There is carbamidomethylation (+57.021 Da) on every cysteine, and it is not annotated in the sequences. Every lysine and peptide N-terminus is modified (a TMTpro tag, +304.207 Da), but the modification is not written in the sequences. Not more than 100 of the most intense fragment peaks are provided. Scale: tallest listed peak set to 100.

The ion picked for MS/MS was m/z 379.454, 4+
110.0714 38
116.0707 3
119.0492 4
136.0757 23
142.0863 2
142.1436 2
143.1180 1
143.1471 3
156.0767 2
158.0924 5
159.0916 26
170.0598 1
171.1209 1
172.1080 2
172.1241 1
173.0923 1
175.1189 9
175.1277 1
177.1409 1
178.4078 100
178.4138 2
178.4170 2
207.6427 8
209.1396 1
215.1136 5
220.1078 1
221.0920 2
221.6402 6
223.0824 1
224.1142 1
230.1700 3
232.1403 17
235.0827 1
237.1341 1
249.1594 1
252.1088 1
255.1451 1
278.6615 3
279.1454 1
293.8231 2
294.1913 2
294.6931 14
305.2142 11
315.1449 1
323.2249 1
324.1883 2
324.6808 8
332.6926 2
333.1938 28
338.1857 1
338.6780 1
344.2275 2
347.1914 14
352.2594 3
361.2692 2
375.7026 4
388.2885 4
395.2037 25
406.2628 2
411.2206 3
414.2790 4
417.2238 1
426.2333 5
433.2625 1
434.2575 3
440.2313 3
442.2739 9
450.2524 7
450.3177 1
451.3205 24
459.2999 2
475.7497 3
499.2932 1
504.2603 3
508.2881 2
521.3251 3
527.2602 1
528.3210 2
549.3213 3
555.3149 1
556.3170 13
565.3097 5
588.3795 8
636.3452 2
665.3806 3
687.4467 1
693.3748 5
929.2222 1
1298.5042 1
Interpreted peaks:
| m/z | ion |
|---|---|
| 175.1189 | y1 +R |
| 232.1403 | y2 +G |
| 395.2037 | y3 +Y |
| 508.2881 | y4 +L |
| 565.3097 | y5 +G |
| 636.3452 | y6 +A |
| 442.2739 | b1 +H |
| 221.6402 | b1++ |
| 556.3170 | b2 +N |
| 278.6615 | b2++ |
| 693.3748 | b3 +H |
| 347.1914 | b3++ |
| 440.2313 | b4++ +W |
| 293.8231 | b4+++ |
| 475.7497 | b5++ +A |
| 504.2603 | b6++ +G |
| 158.0924 | y1-NH3 |
| 215.1136 | y2-NH3 |
| 338.1857 | b3-H2O++ |
| 338.6780 | b3-NH3++ |
| 414.2790 | a1 |
| 528.3210 | a2 |
| 665.3806 | a3 |
| 221.0920 | int(YG) |
| 224.1142 | int(NH-CO) |
| 252.1088 | int(NH) |
| 315.1449 | int(WAG) |
| 110.0714 | Imm-H |
| 136.0757 | Imm-Y |
| 159.0916 | Imm-W |
| 305.2142 | tag ion |
Matches:
  HNHWAGLYGR (confidence 99%)
Mods: only the fixed ones
Elemental formula: C63[13C]7H100N20[15N]2O16
Theoretical neutral mass: 1513.7863 Da
Matched intensity: 46%
Bonds covered: 9 of 9
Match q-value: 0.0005
From protein: DNA (cytosine-5)-methyltransferase 1 (DNMT1, P26358)

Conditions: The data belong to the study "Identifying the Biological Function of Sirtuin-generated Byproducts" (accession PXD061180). Sample source (organism): Homo sapiens. Recorded for this sample: strain: HCT116; material: cell lysate; extract: soluble fraction after 48-58 °C heat gradient; multiplexed treatments: water control, O-acetyl-ADP-ribose, ADP-ribose, nicotinamide, NAD, AMP (1 mM each). Cleavage enzyme: trypsin. Instrument and fragmentation method: Orbitrap Fusion Lumos, HCD.